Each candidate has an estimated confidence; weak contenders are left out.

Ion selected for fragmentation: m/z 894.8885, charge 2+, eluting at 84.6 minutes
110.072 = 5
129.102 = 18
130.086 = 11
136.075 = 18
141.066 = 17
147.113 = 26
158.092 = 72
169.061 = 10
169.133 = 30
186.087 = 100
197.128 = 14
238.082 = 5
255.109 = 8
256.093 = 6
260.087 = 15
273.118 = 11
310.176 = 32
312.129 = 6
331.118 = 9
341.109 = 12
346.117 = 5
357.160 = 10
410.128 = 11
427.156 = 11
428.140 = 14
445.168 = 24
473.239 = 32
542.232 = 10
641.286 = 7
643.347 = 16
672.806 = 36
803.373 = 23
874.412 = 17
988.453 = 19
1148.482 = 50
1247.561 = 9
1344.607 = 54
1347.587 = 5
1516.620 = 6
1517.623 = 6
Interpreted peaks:
m/z 147.11: y1 +K
m/z 310.18: y2 +Y
m/z 473.24: y3 +Y
m/z 643.35: y5 +GL
m/z 803.37: y6 +C[+57.0215]
m/z 874.41: y7 +A
m/z 988.45: y8 +N
m/z 1148.48: y9 +C[+57.0215]
m/z 1247.56: y10 +V
m/z 1344.61: y11 +P
m/z 672.81: y11^2
m/z 186.09: b2 +NA
m/z 273.12: b3 +S
m/z 445.17: b5 +GD
m/z 641.29: b7 +PV
m/z 129.10: y1-H2O
m/z 130.09: y1-NH3
m/z 169.06: b2-NH3
m/z 255.11: b3-H2O
m/z 256.09: b3-NH3
m/z 312.13: b4-H2O
m/z 427.16: b5-H2O
m/z 428.14: b5-NH3
m/z 158.09: a2
m/z 169.13: int PV-CO
m/z 197.13: int PV
m/z 260.09: int SGD
m/z 346.12: int C[+57.0215]NA
m/z 357.16: int PVC[+57.0215]
m/z 136.08: Imm-Y
Best candidate: NASGDPVC[+57.0215]NAC[+57.0215]GLYYK
Estimated probability: 99%
Theoretical neutral mass: 1787.7607 Da
Precursor mass error: +1.0 ppm
Protein's organism: Homo sapiens
Precursor neutral mass: 1787.762 Da
Order not shown by the fragments: N1-A2, G4-D5, G12-L13

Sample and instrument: Taxon: Homo sapiens. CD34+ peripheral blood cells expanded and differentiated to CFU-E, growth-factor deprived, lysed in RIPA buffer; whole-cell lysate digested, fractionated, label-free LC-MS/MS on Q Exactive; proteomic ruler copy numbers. Recorded for this sample: strain: primary erythroid progenitor (CFU-E) cells; material: whole cell lysate; clinical group: healthy donor; treatment: unstimulated, growth factor deprived; method: label-free LC-MS/MS, Q Exactive. Proteins were proteolysed with trypsin. The fragmentation method was HCD.